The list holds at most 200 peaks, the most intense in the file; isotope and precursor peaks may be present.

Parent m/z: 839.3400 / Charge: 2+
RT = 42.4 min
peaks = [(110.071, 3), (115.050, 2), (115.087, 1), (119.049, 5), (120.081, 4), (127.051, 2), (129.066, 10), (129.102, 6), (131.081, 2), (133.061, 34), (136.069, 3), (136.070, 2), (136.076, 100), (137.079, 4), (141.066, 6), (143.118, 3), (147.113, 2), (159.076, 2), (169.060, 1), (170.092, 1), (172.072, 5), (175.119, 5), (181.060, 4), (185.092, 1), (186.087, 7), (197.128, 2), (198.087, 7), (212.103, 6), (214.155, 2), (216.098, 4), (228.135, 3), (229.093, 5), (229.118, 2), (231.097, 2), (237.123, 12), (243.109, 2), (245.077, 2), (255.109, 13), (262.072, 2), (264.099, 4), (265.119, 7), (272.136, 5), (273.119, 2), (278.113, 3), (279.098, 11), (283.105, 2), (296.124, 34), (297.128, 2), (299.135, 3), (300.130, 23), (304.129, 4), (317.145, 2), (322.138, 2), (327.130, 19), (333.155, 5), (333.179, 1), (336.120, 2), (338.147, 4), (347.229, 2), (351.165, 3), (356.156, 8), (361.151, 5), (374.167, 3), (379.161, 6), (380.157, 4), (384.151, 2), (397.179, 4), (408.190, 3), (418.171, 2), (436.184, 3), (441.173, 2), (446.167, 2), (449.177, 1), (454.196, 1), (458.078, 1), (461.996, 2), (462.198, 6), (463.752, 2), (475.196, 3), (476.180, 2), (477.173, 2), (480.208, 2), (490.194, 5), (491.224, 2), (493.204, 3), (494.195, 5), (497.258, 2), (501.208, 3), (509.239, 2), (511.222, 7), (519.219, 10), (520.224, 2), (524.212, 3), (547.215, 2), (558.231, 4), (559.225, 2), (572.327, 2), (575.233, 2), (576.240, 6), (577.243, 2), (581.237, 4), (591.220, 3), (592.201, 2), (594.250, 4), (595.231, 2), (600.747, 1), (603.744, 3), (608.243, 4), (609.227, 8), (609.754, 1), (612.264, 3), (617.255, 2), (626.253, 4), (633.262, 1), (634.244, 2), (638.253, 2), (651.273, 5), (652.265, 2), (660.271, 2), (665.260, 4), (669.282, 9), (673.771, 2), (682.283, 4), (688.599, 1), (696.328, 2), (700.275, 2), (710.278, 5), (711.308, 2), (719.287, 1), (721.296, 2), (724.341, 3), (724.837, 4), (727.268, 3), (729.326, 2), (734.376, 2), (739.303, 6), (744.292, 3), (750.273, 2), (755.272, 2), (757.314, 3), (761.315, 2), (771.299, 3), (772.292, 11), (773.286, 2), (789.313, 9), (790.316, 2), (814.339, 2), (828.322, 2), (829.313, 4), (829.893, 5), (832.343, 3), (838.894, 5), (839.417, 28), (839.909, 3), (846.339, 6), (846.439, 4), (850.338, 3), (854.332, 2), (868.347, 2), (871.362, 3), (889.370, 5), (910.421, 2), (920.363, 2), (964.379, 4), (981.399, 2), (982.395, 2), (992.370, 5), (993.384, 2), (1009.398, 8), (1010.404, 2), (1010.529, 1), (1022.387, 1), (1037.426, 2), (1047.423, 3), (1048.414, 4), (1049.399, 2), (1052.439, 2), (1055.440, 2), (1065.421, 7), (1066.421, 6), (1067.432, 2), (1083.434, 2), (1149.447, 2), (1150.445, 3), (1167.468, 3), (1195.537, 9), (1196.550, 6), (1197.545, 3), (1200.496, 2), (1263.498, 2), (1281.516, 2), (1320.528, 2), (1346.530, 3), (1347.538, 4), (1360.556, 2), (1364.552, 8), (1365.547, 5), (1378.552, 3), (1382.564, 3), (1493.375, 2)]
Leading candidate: AGGNPNDYGYGTGGTYN (confidence 0.99)
Formula: C71H96N20O28
Theoretical neutral mass: 1676.6703 Da
Precursor mass error: -2.9 ppm
Explained intensity: 58%
Bonds covered: 15 of 16
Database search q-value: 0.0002
From protein: Late embryosis abundant group 4 protein PM9 (gGmpm9, Q01527)
Organism: Glycine max
Measured neutral mass: 1676.665 Da
Order not fixed by the main ion series: A1-G2
Marked peaks: 115.050 -> y1-H2O, 129.066 -> b2, 131.081 -> int(GT-CO), 133.061 -> y1, 136.076 -> immonium Y, 137.079 -> immonium Y+i, 141.066 -> int(GT-H2O), 159.076 -> int(GT), 172.072 -> int(GN), 186.087 -> b3, 198.087 -> int(GTG-H2O), 212.103 -> int(NP), 216.098 -> int(GTG), 229.093 -> int(GGN), 237.123 -> int(TY-CO), 265.119 -> int(TY), 272.136 -> a4, 273.119 -> int(GTGG), 278.113 -> y2-H2O, 279.098 -> y2-NH3, 283.105 -> b4-NH3, 296.124 -> y2, 297.128 -> y2+i, 300.130 -> b4, 304.129 -> int(YGT-H2O), 317.145 -> int(TGGT), 322.138 -> int(YGT), 327.130 -> int(PND), 336.120 -> int(DYG), 379.161 -> y3-H2O, 380.157 -> b5-NH3, 397.179 -> b5, 436.184 -> y4-H2O, 441.173 -> int(NPND), 454.196 -> y4, 490.194 -> int(PNDY), 493.204 -> y5-H2O, 494.195 -> b6-NH3, 511.222 -> b6, 547.215 -> int(PNDYG), 594.250 -> y6-H2O, 595.231 -> y6-NH3, 608.243 -> b7-H2O, 609.227 -> b7-NH3, 612.264 -> y6, 626.253 -> b7, 651.273 -> y7-H2O, 652.265 -> y7-NH3, 669.282 -> y7, 710.278 -> int(PNDYGY), 761.315 -> a8, 771.299 -> b8-H2O, 772.292 -> b8-NH3, 789.313 -> b8, 790.316 -> b8+i, 814.339 -> y8-H2O, 828.322 -> b9-H2O, 829.313 -> b9-NH3, 832.343 -> y8, 846.339 -> b9, 871.362 -> y9-H2O, 889.370 -> y9, 981.399 -> a10, 982.395 -> a10+i, 992.370 -> b10-NH3, 1009.398 -> b10, 1010.404 -> b10+i, 1048.414 -> b11-H2O, 1049.399 -> b11-NH3, 1052.439 -> y10, 1149.447 -> b12-H2O, 1150.445 -> b12-NH3, 1167.468 -> b12, 1263.498 -> b14-H2O, 1281.516 -> b14, 1360.556 -> y13-H2O, 1364.552 -> b15-H2O, 1365.547 -> b15-H2O+i, 1378.552 -> y13, 1382.564 -> b15

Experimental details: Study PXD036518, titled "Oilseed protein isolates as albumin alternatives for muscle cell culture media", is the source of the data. Sample details: organism: Glycine max; material: soybean protein isolate; extract: alkaline extraction, acid precipitation, soluble at pH 7.2, ultrafiltration 3 kDa. Cleavage enzyme: trypsin. Spectra were recorded on Orbitrap Exploris 480 using HCD fragmentation.